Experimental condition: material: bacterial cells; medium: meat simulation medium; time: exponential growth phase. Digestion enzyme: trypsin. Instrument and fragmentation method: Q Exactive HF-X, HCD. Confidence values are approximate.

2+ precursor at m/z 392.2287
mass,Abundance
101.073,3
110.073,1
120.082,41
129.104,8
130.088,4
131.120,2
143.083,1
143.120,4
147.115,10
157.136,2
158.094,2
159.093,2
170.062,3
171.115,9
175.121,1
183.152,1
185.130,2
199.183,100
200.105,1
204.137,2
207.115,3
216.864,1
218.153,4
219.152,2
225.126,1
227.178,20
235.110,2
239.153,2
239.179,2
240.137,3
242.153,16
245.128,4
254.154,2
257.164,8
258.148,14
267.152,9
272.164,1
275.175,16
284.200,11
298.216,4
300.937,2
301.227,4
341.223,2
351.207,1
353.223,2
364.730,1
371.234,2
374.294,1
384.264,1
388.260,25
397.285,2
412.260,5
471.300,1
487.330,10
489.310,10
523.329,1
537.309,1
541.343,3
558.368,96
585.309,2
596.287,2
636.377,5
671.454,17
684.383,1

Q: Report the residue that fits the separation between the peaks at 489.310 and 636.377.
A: The peaks are 147.067 apart, matching phenylalanine (F) with residue mass 147.068.

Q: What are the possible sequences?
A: FFGTIAK (probable, 95%)

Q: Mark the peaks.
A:
* 120.082 = Imm-F
* 129.104 = y1-H2O
* 130.088 = y1-NH3
* 147.115 = y1
* 218.153 = y2
* 267.152 = a2
* 471.300 = y5-H2O
* 489.310 = y5
* 636.377 = y6

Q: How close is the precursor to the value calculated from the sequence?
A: m/z calculated: 392.2236. Resulting error: +13.0 ppm.